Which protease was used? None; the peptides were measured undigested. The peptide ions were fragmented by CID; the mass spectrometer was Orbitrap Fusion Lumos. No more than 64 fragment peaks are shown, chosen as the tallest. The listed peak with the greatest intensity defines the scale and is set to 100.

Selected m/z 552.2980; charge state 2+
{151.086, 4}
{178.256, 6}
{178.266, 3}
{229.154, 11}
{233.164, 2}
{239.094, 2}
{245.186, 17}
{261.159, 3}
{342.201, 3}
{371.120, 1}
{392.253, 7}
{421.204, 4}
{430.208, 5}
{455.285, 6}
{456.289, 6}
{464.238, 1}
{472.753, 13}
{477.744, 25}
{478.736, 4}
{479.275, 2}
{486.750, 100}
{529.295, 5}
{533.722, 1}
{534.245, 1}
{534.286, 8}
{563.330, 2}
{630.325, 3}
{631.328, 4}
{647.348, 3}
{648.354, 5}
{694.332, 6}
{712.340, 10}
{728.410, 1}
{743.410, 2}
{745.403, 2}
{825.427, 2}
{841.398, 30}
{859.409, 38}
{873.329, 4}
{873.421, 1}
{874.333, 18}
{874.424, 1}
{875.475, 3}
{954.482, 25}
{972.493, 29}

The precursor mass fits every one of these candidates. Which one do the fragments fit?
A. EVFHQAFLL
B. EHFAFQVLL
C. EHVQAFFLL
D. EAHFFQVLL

A: EVFHQAFLL. The matched b and y ions number 9 for A, 5 for B, 7 for C and 5 for D.

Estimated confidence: almost certain
Peak annotations: y_2 = 245.19 | y_3 = 392.25 | y_6 = 728.41 | y_7 = 875.48 | b_6 = 712.34 | b_7 = 859.41 | b_7(2+) = 430.21 | b_8 = 972.49 | b_8(2+) = 486.75 | b_6-18 = 694.33 | b_7-18 = 841.40 | b_7-18(2+) = 421.20 | b_8-18 = 954.48 | b_8-18(2+) = 477.74 | internal FL-28 = 233.16 | internal FL = 261.16